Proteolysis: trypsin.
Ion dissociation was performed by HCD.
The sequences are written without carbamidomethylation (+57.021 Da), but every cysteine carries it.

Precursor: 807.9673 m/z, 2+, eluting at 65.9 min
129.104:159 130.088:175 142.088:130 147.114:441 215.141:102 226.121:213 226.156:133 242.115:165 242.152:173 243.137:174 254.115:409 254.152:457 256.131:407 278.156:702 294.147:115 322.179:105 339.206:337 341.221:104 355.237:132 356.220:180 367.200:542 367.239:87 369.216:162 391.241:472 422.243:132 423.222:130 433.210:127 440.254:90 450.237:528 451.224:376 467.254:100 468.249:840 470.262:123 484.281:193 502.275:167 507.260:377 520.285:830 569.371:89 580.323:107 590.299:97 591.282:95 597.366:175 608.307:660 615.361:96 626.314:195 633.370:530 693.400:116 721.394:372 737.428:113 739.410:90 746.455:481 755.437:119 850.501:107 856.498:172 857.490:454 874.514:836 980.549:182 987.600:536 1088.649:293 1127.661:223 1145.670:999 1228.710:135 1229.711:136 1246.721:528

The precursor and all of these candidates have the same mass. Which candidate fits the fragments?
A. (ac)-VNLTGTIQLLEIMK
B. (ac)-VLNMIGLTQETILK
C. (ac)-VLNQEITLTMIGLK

A
Count the b and y ions that match: 16 for A, 5 for B and 7 for C.

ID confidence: almost certain
Assignments:
ion	m/z
y1-H2O+	129.104
y1-NH3+	130.088
b1+	142.088
y1+	147.114
internal LT	215.141
internal IQ	242.152
internal LE	243.137
b2+	256.131
y2+	278.156
a3+	341.221
internal IQL	355.237
internal LLE	356.220
b3+	369.216
y3+	391.241
b4+	470.262
internal QLLE	484.281
y4-H2O+	502.275
y4+	520.285
y5-H2O+	615.361
y5+	633.370
y13++	737.428
y6+	746.455
y7-H2O+	856.498
y7-NH3+	857.490
y7+	874.514
y8+	987.600
y9+	1088.649
y10-H2O+	1127.661
y10+	1145.670
y11-H2O+	1228.710
y11-H2O+ 13C	1229.711
y11+	1246.721